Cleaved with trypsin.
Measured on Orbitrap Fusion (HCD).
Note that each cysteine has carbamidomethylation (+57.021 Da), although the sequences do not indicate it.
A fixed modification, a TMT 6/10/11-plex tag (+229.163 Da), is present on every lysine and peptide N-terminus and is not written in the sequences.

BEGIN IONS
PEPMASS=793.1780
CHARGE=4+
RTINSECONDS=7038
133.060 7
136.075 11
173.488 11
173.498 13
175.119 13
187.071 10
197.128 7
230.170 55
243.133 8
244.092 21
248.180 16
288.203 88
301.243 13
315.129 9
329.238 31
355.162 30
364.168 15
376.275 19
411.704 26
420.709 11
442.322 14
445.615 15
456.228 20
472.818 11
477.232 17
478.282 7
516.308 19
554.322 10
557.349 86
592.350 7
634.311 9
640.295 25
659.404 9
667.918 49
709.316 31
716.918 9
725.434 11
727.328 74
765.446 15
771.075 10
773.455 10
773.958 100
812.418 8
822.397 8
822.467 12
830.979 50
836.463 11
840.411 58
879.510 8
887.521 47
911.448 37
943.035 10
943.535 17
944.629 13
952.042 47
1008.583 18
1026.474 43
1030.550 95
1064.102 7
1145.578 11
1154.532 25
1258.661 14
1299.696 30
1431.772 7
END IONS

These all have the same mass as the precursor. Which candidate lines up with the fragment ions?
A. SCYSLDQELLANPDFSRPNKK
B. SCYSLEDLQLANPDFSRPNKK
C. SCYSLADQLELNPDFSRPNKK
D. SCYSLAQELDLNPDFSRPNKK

SCYSLADQLELNPDFSRPNKK, choice C.

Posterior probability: 99%
Explained peaks: 376.275 y1; 944.629 y4; 472.818 y4^2+; 667.918 y7^2+; 445.615 y7^3+; 725.434 y8^2+; 773.958 y9^2+; 516.308 y9^3+; 830.979 y10^2+; 554.322 y10^3+; 887.521 y11^2+; 952.042 y12^2+; 1008.583 y13^2+; 477.232 b2; 640.295 b3; 727.328 b4; 840.411 b5; 911.448 b6; 1026.474 b7; 1154.532 b8; 659.404 y7-NH3^2+; 716.918 y8-NH3^2+; 765.446 y9-NH3^2+; 822.467 y10-NH3^2+; 943.035 y12-H2O^2+; 943.535 y12-NH3^2+; 1064.102 y14-NH3^2+; 709.316 b4-H2O; 822.397 b5-H2O; 812.418 a5; 187.071 int(AD); 243.133 int(LE); 244.092 int(DQ); 315.129 int(ADQ); 136.075 imm. Y; 230.170 whole tag
Further peaks fit a co-eluting peptide: VIDPATATSVDLR, charge 2, m/z 793.95; its peaks: 175.119 y1; 288.203 y2; 442.322 b2; 557.349 b3; 1030.550 y10; 1145.578 y11; 1258.661 y12; 1299.696 b11